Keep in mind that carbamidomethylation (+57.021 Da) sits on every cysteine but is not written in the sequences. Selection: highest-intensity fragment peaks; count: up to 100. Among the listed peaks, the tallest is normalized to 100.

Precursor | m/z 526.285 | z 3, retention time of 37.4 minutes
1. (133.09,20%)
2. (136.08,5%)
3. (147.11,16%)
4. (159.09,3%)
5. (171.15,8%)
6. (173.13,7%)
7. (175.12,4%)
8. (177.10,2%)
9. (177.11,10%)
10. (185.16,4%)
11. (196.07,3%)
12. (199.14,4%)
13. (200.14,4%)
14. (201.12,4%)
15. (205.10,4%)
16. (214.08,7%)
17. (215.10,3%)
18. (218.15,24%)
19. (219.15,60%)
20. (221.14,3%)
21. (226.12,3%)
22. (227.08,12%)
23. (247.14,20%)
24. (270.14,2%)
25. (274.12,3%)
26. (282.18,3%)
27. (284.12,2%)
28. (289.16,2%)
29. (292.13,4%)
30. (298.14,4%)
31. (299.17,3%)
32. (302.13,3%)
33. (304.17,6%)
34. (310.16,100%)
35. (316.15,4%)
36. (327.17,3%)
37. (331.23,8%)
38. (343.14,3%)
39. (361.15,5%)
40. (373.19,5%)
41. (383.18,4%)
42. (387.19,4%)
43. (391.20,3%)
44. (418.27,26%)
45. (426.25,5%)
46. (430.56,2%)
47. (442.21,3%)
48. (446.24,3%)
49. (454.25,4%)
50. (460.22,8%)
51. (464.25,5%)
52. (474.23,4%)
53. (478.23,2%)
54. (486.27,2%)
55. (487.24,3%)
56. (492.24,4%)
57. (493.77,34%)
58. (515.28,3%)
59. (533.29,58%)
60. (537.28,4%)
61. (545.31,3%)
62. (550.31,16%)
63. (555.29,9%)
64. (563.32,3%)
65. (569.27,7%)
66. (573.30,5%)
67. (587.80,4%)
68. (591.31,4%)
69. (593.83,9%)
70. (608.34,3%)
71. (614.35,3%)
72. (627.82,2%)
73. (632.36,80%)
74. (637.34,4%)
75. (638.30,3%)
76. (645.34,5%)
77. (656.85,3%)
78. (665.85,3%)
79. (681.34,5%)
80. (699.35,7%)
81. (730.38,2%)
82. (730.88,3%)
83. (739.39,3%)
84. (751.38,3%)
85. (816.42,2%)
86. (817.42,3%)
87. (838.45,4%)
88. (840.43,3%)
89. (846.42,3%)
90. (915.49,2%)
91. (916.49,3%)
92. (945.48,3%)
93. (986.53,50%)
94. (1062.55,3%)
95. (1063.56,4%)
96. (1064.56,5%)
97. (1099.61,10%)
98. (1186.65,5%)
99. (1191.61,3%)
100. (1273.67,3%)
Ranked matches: {"VFGSSIK(+226.08)VDSLAK": "90%"}
Modifications: biotinylation on K7; Calculated monoisotopic mass: 1575.8331 Da; Share of listed intensity explained: 64%; Bonds covered: 12 of 12; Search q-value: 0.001; Precursor neutral mass: 1575.833 Da
Annotated peaks: 147.11 y1, 177.10 internal FG-CO, 200.14 y2-H2O, 201.12 y2-NH3, 205.10 internal FG, 215.10 internal VD, 218.15 y2, 219.15 a2, 247.14 b2, 274.12 internal FGS-H2O, 284.12 internal VDS-H2O, 292.13 internal FGS, 298.14 internal DSL-H2O, 302.13 internal VDS, 304.17 b3, 316.15 internal DSL, 331.23 y3, 373.19 b4-H2O, 387.19 internal DSLA, 391.20 b4, 418.27 y4, 426.25 internal K(+226.08)V-CO, 454.25 internal K(+226.08)V, 460.22 b5-H2O, 478.23 b5, 493.77 y7++, 515.28 y5-H2O, 533.29 y5, 537.28 internal SIK(+226.08)-H2O, 550.31 y8++, 555.29 internal SIK(+226.08), 563.32 a6, 569.27 internal K(+226.08)VD, 573.30 b6-H2O, 591.31 b6, 593.83 y9++, 614.35 y6-H2O, 632.36 y6, 637.34 y10++, 656.85 y11-H2O++, 665.85 y11++, 730.38 y12-H2O++, 730.88 y12-H2O++ 13C, 739.39 y12++, 945.48 b7, 986.53 y7, 1099.61 y8, 1186.65 y9, 1273.67 y10

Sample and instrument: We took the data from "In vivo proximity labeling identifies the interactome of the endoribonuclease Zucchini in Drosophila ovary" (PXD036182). The sample was prepared from Drosophila melanogaster. The sample: material: ovary; extract: streptavidin-enriched biotinylated peptides. Enzymatic digestion was performed using trypsin. Which instrument and fragmentation? Orbitrap Eclipse and HCD.